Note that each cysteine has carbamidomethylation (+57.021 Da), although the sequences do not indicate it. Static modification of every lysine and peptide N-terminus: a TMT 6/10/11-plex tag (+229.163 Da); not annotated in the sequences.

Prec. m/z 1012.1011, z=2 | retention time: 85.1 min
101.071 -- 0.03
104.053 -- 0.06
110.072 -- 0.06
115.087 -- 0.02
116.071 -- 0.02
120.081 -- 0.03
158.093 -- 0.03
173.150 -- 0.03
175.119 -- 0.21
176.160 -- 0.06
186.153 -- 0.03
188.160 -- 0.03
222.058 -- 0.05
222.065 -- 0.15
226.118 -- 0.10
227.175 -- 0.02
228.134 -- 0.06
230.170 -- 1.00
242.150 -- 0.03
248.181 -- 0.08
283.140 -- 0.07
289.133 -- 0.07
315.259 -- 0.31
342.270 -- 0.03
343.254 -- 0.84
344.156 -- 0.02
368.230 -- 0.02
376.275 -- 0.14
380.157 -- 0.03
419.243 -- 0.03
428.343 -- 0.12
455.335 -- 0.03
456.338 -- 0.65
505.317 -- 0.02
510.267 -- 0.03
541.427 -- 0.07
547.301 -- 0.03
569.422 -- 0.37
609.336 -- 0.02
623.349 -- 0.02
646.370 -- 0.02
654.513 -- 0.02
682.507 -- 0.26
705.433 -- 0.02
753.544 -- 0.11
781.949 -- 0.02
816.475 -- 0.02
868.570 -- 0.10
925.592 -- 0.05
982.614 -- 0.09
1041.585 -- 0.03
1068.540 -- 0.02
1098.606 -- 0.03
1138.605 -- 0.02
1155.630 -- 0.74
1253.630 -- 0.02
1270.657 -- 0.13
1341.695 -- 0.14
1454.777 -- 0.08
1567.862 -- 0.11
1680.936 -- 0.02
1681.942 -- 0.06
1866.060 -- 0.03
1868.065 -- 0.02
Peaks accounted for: 175.119 = y1+ +R; 419.243 = y3+ +IM; 547.301 = y4+ +Q; 646.370 = y5+ +V; 816.475 = y7+ +GL; 1041.585 = y9+ +PQ; 1098.606 = y10+ +G; 1155.630 = y11+ +G; 1270.657 = y12+ +N(+0.98); 1341.695 = y13+ +A; 1454.777 = y14+ +L; 1567.862 = y15+ +I; 1680.936 = y16+ +I; 343.254 = b1+ +L; 456.338 = b2+ +I; 569.422 = b3+ +I; 682.507 = b4+ +L; 753.544 = b5+ +A; 868.570 = b6+ +N(+0.98); 925.592 = b7+ +G; 982.614 = b8+ +G; 158.093 = y1-NH3+; 289.133 = y2-NH3+; 1138.605 = y11-NH3+; 1253.630 = y12-NH3+; 315.259 = a1+; 428.343 = a2+; 541.427 = a3+; 654.513 = a4+; 226.118 = int. PQ; 227.175 = int. II; 228.134 = int. VQ; 242.150 = int. QI; 283.140 = int. GPQ; 623.349 = int. PQGLVQ; 101.071 = imm(Q); 104.053 = imm(M); 230.170 = whole tag
Likeliest peptide: LIILAN(+0.98)GGPQGLVQIMR
Certainty: 0.99
Elemental formula: C88[13C]4H160N23[15N]O24S
Calculated monoisotopic mass: 2022.1863 Da
Share of listed intensity explained: 85%
Bonds covered: 13 of 16
Protein match: Junction plakoglobin (Jup, Q02257)
Position in protein: 304-320
Measured neutral mass: 2022.188 Da

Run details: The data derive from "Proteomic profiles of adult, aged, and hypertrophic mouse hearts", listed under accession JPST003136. The sample was prepared from Mus musculus. Sample conditions: strain: C57BL/6J; material: heart left ventricle. Protease used: trypsin. Recorded with HCD fragmentation (instrument: Q Exactive).